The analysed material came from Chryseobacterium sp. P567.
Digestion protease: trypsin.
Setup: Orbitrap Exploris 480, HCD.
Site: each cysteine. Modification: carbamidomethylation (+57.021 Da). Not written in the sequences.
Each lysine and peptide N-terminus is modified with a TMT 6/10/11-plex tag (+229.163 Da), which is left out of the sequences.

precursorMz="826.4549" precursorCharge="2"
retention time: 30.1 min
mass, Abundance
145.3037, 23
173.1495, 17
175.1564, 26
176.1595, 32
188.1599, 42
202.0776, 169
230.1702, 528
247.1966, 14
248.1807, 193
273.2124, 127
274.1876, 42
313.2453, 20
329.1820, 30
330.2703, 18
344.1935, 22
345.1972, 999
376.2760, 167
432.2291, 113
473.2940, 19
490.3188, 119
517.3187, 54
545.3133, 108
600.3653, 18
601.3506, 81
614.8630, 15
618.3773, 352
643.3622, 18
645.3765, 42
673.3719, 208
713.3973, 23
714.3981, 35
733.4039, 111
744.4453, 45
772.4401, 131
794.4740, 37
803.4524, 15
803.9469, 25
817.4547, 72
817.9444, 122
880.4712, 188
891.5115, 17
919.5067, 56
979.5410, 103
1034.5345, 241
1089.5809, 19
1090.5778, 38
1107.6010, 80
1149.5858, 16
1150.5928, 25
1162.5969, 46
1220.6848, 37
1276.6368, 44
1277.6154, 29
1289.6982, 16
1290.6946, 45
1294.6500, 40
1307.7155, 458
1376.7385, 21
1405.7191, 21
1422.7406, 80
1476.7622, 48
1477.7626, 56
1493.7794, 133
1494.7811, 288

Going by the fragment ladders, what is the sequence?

The uncharged mass of the precursor at m/z 826.4549 (2+) is 1650.895 Da.

For the y series, read from the C-terminus and start from water plus a proton (19.018):
y1 376.2760: +357.2582 = K(+229.16)
y2 490.3188: +114.0428 = N
y3 618.3773: +128.0585 = Q
y4 733.4039: +115.0266 = D
y5 880.4712: +147.0673 = F
y6 979.5410: +99.0698 = V
y7 1107.6010: +128.0600 = Q
y8 1220.6848: +113.0838 = L/I
y9 1307.7155: +87.0307 = S
Subtract the last y ion from the whole peptide (MH+): 344.19 = maybe D, after taking off the terminal +229.16

Series: b; read from: N-terminus; start: a proton (1.007):
b1 345.1972: +344.1899 = maybe D, after taking off the terminal +229.16
b2 432.2291: +87.0319 = S
b3 545.3133: +113.0842 = L/I
b4 673.3719: +128.0586 = Q
b5 772.4401: +99.0682 = V
b6 919.5067: +147.0666 = F
b7 1034.5345: +115.0278 = D
b8 1162.5969: +128.0624 = Q
b9 1276.6368: +114.0399 = N
MH+ less water exceeds the last b ion by 357.26, corresponding to K(+229.16)

That gives {344.1899}SLQVFDQNK; these steps do not settle the rest. L stands for leucine or isoleucine, which have the same mass.

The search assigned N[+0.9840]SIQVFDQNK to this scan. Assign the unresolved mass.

[+229.1629]-N[+0.9840] weighs 344.190, for the gap of 344.1899.
Its calculated mass is 1650.898 Da, and the precursor gives 1650.895.

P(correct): 99%
Matched peaks: cleaved tag at 230.1702 | int SIQ at 329.1820 | b1 at 345.1972 | y1 at 376.2760 | b2 at 432.2291 | y2-17 at 473.2940 | y2 at 490.3188 | a3 at 517.3187 | b3 at 545.3133 | y3-18 at 600.3653 | y3-17 at 601.3506 | y3 at 618.3773 | a4 at 645.3765 | b4 at 673.3719 | y4 at 733.4039 | a5 at 744.4453 | b5 at 772.4401 | prec-18^2+ at 817.4547 | prec-17^2+ at 817.9444 | y5 at 880.4712 | a6 at 891.5115 | b6 at 919.5067 | y6 at 979.5410 | b7 at 1034.5345 | y7-18 at 1089.5809 | y7-17 at 1090.5778 | y7 at 1107.6010 | b8 at 1162.5969 | y8 at 1220.6848 | b9 at 1276.6368 | y9-18 at 1289.6982 | y9-17 at 1290.6946 | y9 at 1307.7155